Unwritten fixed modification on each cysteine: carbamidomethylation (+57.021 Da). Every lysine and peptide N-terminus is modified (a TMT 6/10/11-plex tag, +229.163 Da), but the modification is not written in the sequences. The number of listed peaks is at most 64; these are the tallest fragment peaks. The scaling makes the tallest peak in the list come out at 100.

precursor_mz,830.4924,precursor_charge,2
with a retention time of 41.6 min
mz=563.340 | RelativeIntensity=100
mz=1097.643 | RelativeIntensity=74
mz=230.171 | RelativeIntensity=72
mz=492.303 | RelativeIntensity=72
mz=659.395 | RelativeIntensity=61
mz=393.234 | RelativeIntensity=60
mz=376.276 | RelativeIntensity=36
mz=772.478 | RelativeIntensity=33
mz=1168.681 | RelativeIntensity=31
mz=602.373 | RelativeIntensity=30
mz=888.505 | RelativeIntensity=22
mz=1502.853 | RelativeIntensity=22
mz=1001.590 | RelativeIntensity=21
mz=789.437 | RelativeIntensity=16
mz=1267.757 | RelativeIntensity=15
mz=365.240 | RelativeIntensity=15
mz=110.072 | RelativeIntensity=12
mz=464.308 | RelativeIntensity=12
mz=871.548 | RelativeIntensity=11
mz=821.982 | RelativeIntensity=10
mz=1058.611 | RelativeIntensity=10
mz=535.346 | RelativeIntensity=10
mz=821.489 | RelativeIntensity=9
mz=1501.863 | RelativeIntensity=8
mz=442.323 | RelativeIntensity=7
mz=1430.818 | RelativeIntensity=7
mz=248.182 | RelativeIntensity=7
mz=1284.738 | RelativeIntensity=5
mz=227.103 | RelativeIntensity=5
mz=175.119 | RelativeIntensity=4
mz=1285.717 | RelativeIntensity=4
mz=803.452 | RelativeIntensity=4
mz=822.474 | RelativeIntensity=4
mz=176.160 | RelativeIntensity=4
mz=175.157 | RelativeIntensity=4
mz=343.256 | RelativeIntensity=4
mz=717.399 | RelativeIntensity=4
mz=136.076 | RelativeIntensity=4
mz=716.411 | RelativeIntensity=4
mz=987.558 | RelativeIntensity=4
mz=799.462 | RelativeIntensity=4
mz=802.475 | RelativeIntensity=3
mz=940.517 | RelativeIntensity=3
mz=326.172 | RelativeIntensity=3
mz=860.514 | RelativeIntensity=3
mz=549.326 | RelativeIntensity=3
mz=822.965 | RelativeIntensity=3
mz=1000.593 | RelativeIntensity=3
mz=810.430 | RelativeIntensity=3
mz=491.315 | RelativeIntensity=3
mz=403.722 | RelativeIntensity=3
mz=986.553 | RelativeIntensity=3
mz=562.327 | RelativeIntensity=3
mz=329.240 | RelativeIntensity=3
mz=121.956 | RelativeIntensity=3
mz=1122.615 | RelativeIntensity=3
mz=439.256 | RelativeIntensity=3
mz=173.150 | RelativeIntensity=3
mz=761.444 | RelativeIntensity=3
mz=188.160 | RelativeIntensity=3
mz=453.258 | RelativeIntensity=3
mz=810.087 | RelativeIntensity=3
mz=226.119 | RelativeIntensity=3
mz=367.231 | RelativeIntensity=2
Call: YVAPEVLGPEK (99%)
PTMs: only the fixed ones | Elemental formula: C72[13C]8H128N14[15N]2O21 | Precursor mass error: +3.2 ppm | Share of listed intensity explained: 82% | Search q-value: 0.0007 | Residues the ladder does not order: P9-E10
Peak identities: b3 = 563.340, y8 = 1097.643, tag ion = 230.171, b2 = 492.303, y4 = 659.395, b1 = 393.234, y1 = 376.276, y5 = 772.478, y9 = 1168.681, y3 = 602.373, b6 = 888.505, b7 = 1001.590, b5 = 789.437, y10 = 1267.757, a1 = 365.240, a2 = 464.308, y6 = 871.548, parent-17^2 = 821.982, b8 = 1058.611, a3 = 535.346, parent-18^2 = 821.489, int PE = 227.103, Y immonium = 136.076, int PEV = 326.172, a6 = 860.514, y8^2 = 549.326, y7 = 1000.593, int PEVL = 439.256, a5 = 761.444

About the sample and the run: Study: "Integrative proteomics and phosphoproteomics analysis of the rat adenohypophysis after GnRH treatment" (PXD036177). Source organism: Rattus norvegicus. Recorded for this sample: material: adenohypophysis; multiplexed conditions: negative control and GnRH (gonadorelin) treated. Proteins were cut into peptides with trypsin. Fragmentation was carried out by HCD, with Q Exactive HF as the instrument.